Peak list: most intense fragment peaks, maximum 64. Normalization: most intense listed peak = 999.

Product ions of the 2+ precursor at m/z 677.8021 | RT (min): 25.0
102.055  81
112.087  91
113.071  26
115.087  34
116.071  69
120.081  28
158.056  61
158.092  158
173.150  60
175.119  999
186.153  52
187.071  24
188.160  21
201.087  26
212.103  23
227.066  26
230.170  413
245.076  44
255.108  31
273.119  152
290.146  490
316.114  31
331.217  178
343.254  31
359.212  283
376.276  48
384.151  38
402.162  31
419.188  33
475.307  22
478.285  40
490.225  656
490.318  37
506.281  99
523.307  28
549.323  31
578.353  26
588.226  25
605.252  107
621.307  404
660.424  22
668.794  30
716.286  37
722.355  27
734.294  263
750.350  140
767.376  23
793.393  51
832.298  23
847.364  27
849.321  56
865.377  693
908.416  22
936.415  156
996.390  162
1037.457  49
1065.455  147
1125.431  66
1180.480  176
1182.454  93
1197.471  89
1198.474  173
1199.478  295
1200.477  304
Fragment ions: 175.119: y1; 290.146: y2; 419.188: y3; 490.225: y4; 605.252: y5; 734.294: y6; 849.321: y7; 996.390: y8; 359.212: b1; 506.281: b2; 621.307: b3; 750.350: b4; 865.377: b5; 936.415: b6; 1065.455: b7; 1180.480: b8; 158.092: y1-NH3; 273.119: y2-NH3; 402.162: y3-NH3; 588.226: y5-NH3; 716.286: y6-H2O; 832.298: y7-NH3; 847.364: b5-H2O; 331.217: a1; 478.285: a2; 722.355: a4; 908.416: a6; 1037.457: a7; 668.794: parent-H2O 2+; 187.071: int DA; 201.087: int AE; 227.066: int DE-H2O; 245.076: int DE; 316.114: int EDA; 102.055: imm. E; 112.087: imm. R-NH3; 120.081: imm. F; 230.170: tag ion
Rank 1: (+229.16)-EFDEDAEDR
Estimated confidence: firm
Mods: a TMT 6/10/11-plex tag on the N-terminus | Matched intensity: 79% | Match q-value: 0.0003 | Neutral mass: 1353.590 Da

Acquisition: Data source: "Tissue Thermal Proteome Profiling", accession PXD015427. The sample was obtained from Rattus norvegicus. The enzyme used for digestion was trypsin. MS2 spectra: HCD, acquired on Q Exactive.